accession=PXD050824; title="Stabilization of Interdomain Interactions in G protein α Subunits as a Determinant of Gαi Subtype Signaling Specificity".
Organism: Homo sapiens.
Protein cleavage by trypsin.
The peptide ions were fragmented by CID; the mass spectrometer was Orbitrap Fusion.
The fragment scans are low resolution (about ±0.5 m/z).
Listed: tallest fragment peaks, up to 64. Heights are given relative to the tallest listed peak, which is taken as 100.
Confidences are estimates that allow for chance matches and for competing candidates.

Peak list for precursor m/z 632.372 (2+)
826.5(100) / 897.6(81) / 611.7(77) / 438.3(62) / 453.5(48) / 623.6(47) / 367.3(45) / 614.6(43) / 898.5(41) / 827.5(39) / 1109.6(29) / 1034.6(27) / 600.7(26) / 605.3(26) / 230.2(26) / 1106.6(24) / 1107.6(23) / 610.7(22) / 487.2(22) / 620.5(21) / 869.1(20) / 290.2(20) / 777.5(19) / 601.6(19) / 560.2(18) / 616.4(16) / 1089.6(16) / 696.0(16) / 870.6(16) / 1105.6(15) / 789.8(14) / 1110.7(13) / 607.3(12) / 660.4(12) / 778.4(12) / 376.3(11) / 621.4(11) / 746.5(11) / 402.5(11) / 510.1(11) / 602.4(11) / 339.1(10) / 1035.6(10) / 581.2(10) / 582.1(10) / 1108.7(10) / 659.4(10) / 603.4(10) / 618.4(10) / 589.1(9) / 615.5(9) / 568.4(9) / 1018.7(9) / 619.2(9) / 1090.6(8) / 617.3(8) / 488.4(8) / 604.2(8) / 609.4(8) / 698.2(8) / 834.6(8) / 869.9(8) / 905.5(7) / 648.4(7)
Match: (+229.16)-HAPIEQLAR (confident, 99%)
Formula: C53[13C]4H95N16[15N]O15
Theoretical neutral mass: 1262.7298 Da
Share of listed intensity explained: 46%
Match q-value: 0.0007
Protein match: Protein numb homolog (NUMB, P49757)
Protein positions: 265-273
Organism: Homo sapiens
Neutral mass: 1262.729 Da
Order not shown by the fragments: P3-I4
Matched peaks: b_1 (367.3), b_2 (438.3), b_6²⁺ (453.5), y_4 (487.2), y_4 13C (488.4), y_5 (616.4), y_5 13C (617.3), a_4 (620.5), prec-H2O²⁺ (623.6), b_4 (648.4), b_5 (777.5), b_5 13C (778.4), y_7 (826.5), y_7 13C (827.5), y_8 (897.6), y_8 13C (898.5), b_6 (905.5), b_7 (1018.7), b_8 (1089.6), b_8 13C (1090.6)